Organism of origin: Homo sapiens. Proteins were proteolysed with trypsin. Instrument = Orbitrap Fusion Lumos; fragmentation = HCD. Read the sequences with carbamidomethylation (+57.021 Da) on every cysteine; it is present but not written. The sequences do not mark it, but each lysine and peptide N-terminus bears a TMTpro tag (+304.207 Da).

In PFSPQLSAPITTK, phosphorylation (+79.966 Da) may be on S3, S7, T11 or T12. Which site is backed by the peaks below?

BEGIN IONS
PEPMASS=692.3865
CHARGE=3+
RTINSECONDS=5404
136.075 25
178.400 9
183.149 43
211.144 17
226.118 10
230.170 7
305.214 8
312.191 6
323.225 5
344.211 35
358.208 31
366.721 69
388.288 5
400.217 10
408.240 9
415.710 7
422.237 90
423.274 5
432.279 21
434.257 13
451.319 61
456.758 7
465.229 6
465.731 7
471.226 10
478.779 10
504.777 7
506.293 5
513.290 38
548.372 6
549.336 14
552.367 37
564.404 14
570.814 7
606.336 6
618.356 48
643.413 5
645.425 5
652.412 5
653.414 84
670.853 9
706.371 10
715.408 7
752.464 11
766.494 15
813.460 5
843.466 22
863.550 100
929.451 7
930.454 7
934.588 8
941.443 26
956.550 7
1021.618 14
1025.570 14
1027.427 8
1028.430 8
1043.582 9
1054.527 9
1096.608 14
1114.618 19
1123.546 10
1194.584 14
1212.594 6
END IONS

S3 is the modified position, so the peptide reads PFS[+79.9663]PQLSAPITTK. What is seen for b5 at 941.443, y7 at 1021.618 and b6 at 1054.527 fits S3 and does not fit S7. Placement on S3 fits y3 at 653.414, y5 at 863.550 and b5 at 941.443; placement on T11 does not. With the modification on S3 there is a fit to y2 at 552.367, y3 at 653.414 and y5 at 863.550; with it on T12 there is not.

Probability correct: 0.99
Assignments:
internal PI-CO 183.149
internal PI 211.144
internal PQ 226.118
cleaved tag 305.214
internal PIT 312.191
internal QLSA 400.217
y5-H2O 2+ 423.274
y5 2+ 432.279
y1 451.319
b2 549.336
y2 552.367
b3-H3PO4 618.356
y3 653.414
b4-H3PO4 715.408
y4 766.494
b5-H3PO4 843.466
y5 863.550
y6 934.588
b5 941.443
b6-H3PO4 956.550
y7 1021.618
b7-H3PO4 1043.582
b6 1054.527
b8-H3PO4 1114.618
b7-H2O 1123.546
b8-H2O 1194.584
b8 1212.594